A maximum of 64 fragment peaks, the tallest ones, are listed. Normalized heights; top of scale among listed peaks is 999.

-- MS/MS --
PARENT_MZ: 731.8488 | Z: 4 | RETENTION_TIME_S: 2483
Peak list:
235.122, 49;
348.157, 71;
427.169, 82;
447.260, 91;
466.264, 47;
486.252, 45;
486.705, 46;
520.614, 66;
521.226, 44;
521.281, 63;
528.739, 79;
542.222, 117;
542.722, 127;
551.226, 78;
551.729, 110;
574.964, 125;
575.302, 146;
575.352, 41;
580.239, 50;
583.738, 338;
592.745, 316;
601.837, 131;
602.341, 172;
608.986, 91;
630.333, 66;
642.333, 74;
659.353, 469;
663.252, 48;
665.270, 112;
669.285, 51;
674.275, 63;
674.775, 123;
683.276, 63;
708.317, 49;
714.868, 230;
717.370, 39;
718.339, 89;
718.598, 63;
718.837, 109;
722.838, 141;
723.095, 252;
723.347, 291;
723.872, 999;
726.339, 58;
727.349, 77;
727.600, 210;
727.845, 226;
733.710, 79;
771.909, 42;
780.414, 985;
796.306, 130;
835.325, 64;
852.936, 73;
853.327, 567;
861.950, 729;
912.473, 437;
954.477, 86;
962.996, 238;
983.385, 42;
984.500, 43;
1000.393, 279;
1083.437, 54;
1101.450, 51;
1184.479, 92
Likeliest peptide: HPWMDEGFTTYIEDSALNELKGDKK (confidence 99%)
PTMs: none | Formula: C130H194N32O43S | Theoretical neutral mass: 2923.3698 Da | Matched intensity: 76% | Cleavages seen: 13 of 24 | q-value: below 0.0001 | Neutral mass: 2923.366 Da
Ion assignments: 235.122 = b2, 427.169 = b7++, 447.260 = y4, 466.264 = y8++, 520.614 = y14+++, 521.226 = int. YIED, 542.222 = b9-H2O++, 542.722 = b9-H2O++ 13C, 551.226 = b9++, 574.964 = y15+++, 575.302 = y15+++ 13C, 575.352 = y5, 592.745 = b10-H2O++, 601.837 = y11++, 602.341 = y11++ 13C, 642.333 = y17+++, 659.353 = y12++, 674.275 = b11-H2O++, 683.276 = b11++, 714.868 = y13-H2O++, 723.872 = y13++, 727.349 = precursor-H2O++++, 727.600 = precursor-NH3++++, 727.845 = precursor-NH3++++ 13C, 771.909 = y14-NH3++, 780.414 = y14++, 796.306 = b6, 835.325 = b7-H2O, 852.936 = y15-H2O++, 853.327 = b7, 861.950 = y15++, 912.473 = y16++, 954.477 = y17-NH3++, 962.996 = y17++, 1000.393 = b8, 1083.437 = b9-H2O, 1101.450 = b9, 1184.479 = b10-H2O

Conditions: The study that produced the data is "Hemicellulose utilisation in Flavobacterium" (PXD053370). Biological source: Flavobacterium sp. F52. The sample: strain: DSM2064 (UW101); material: whole cells; medium: minimal A medium with xyloglucan. Cleaved with trypsin. What were the spectra measured on? Orbitrap Fusion.